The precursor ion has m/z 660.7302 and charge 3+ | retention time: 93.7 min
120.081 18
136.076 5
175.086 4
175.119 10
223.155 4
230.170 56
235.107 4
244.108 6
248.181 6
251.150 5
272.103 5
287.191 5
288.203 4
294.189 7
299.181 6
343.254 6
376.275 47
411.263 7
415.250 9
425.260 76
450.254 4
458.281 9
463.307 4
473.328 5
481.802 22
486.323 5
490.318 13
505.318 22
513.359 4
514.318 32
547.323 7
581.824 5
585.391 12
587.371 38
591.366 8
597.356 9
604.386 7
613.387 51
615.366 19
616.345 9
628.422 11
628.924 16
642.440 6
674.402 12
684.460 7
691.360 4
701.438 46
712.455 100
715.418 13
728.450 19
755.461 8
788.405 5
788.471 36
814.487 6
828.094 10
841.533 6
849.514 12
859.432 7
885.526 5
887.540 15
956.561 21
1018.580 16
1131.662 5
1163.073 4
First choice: (+229.16)-GLNVVHIMVSPVEK(+229.16), probability 99%
Elemental formula: C84[13C]8H156N20[15N]2O23S | Theoretical neutral mass: 1979.1643 Da | Share of listed intensity explained: 61% | Stretches of unproven order: L2-N3
Peak labels: {"712.455": "b5", "425.260": "b6++", "230.170": "intact tag", "613.387": "b4", "376.275": "y1", "701.438": "y4", "788.471": "y5", "514.318": "b3", "481.802": "b7++", "505.318": "y2", "1018.580": "y7", "887.540": "y6", "585.391": "a4", "849.514": "b6", "604.386": "y3", "684.460": "a5", "547.323": "b8++", "486.323": "a3", "287.191": "b1", "1131.662": "y8", "251.150": "internal HI", "223.155": "internal HI-CO"}

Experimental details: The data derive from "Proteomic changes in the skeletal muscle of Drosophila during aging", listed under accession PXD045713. Material from Drosophila melanogaster was analysed. Sample details: run type: fraction series; strain: w1118; material: thorax (skeletal muscle), male; mixed conditions: age 1 week and 8 weeks; fraction: 10. The proteins were cleaved with trypsin. Precursors were fragmented using HCD; instrument: Orbitrap Fusion.